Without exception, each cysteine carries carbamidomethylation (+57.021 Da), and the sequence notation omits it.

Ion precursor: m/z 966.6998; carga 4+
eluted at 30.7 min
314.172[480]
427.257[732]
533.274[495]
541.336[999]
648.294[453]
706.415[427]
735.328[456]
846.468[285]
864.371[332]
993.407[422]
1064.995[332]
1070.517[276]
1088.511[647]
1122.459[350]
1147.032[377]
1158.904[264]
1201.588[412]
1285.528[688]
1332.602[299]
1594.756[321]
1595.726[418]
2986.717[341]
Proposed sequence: VTDVKDDDSLLEDQYSFGNKPIVYEEESDAGETR
Conf.: 0.90
Modified residues: none
Chemical formula: C165H251N41O66
Error: +4.0 ppm
Explained intensity: 46%
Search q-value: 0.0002
Measured neutral mass: 3862.770 Da
Annotation: y5 (533.274) | y6 (648.294) | y7 (735.328) | y8 (864.371) | y9 (993.407) | b10-H2O (1070.517) | b10 (1088.511) | y10 (1122.459) | b11 (1201.588) | y11 (1285.528)

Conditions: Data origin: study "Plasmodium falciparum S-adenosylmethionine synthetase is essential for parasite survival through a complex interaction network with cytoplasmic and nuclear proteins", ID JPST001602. Sample details: organism: Plasmodium falciparum; strain: NF54; extract: streptavidin pull-down of biotinylated proteins; method: nanoLC-MS/MS Orbitrap Exploris 480 DDA positive mode. For digestion, trypsin was used. Fragmentation | HCD.